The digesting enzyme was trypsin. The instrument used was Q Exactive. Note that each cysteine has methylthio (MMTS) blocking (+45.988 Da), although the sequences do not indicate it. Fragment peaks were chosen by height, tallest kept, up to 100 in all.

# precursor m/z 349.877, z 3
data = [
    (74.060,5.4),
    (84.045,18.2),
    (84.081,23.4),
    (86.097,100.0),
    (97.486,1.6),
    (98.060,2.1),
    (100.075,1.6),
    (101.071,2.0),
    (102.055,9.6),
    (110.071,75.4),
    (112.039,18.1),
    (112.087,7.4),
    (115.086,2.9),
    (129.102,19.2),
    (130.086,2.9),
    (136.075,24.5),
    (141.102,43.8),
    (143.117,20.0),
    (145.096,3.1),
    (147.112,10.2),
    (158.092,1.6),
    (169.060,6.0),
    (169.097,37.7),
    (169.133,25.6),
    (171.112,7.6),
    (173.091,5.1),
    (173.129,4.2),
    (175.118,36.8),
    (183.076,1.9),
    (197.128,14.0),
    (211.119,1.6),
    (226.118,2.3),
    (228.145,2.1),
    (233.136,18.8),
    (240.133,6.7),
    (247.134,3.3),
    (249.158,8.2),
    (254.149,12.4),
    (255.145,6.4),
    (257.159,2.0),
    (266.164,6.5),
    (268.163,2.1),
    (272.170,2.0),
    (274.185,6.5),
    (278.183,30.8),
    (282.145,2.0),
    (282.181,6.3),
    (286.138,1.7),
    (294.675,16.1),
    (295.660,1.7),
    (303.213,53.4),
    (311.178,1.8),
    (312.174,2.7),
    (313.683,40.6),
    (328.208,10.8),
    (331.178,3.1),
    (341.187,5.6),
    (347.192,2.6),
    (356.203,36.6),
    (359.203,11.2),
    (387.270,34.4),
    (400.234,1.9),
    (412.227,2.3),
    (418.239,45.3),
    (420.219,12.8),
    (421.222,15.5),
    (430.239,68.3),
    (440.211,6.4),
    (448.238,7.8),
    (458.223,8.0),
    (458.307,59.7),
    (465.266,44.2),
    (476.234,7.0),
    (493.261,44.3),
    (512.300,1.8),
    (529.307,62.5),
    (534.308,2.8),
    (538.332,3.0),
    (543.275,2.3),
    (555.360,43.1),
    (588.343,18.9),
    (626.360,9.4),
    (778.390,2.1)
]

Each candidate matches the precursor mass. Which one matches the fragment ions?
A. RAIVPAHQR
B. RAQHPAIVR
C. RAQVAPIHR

Result: B, RAQHPAIVR.

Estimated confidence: secure, 99%
Fragment assignments:
- 175.118: y1
- 274.185: y2
- 387.270: y3
- 458.307: y4
- 555.360: y5
- 278.183: y5²⁺
- 228.145: b2
- 356.203: b3
- 493.261: b4
- 247.134: b4²⁺
- 295.660: b5²⁺
- 331.178: b6²⁺
- 158.092: y1-NH3
- 257.159: y2-NH3
- 538.332: y5-NH3
- 211.119: b2-NH3
- 476.234: b4-NH3
- 328.208: a3
- 465.266: a4
- 282.181: internal PAI
- 84.045: Imm-Q-NH3
- 86.097: Imm-L/I
- 101.071: Imm-Q
- 110.071: Imm-H
- 112.087: Imm-R-NH3